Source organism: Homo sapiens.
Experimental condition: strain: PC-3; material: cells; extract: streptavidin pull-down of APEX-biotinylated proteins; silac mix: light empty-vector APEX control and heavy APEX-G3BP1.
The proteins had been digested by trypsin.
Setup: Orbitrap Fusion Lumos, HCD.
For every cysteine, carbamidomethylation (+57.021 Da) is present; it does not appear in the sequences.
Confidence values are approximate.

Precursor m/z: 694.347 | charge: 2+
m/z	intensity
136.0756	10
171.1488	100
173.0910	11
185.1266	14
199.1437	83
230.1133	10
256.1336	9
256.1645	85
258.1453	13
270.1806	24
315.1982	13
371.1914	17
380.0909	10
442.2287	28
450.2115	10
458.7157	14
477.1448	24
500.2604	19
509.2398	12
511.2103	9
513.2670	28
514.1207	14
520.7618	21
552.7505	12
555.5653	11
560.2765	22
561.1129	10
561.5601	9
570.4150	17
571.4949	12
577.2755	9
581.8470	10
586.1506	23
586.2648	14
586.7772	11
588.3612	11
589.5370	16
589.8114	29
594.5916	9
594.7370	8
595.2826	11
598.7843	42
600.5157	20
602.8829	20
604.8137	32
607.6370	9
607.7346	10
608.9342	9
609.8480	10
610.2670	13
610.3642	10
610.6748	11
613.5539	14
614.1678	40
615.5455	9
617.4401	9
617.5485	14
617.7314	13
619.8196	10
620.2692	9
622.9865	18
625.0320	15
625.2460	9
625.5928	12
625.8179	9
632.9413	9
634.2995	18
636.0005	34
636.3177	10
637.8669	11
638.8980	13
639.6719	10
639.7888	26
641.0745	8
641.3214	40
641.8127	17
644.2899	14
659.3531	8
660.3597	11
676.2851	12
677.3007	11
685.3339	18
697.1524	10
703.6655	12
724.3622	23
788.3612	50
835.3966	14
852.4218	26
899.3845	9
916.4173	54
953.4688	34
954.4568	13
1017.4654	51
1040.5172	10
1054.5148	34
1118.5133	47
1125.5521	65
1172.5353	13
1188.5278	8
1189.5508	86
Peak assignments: y1 185.1266 | y2 256.1645 | y3 371.1914 | y4 442.2287 | y5 513.2670 | y6 641.3214 | y7 788.3612 | y8 916.4173 | y8++ 458.7157 | y9 1017.4654 | y9++ 509.2398 | y10 1118.5133 | y11 1189.5508 | y11++ 595.2826 | b2 199.1437 | b3 270.1806 | y7-CH4SO 724.3622 | y8-CH4SO 852.4218 | y8-NH3 899.3845 | y9-CH4SO 953.4688 | y10-CH4SO 1054.5148 | y11-CH4SO 1125.5521 | y11-NH3 1172.5353 | a2 171.1488 | p-H2O++ 685.3339 | internal AT 173.0910 | internal TQ 230.1133
Assignment: VVATTQM[+15.9949]QAADAR[+10.0083]
Est. probability: 99%
Modified residues: oxidation on M7 and a heavy SILAC label on R13; Formula: C49[13C]6H96N14[15N]4O21S; Matched intensity: 49%; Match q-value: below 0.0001; Protein: Aminopeptidase N (ANPEP, P15144); Taxon: Homo sapiens; Precursor neutral mass: 1386.679 Da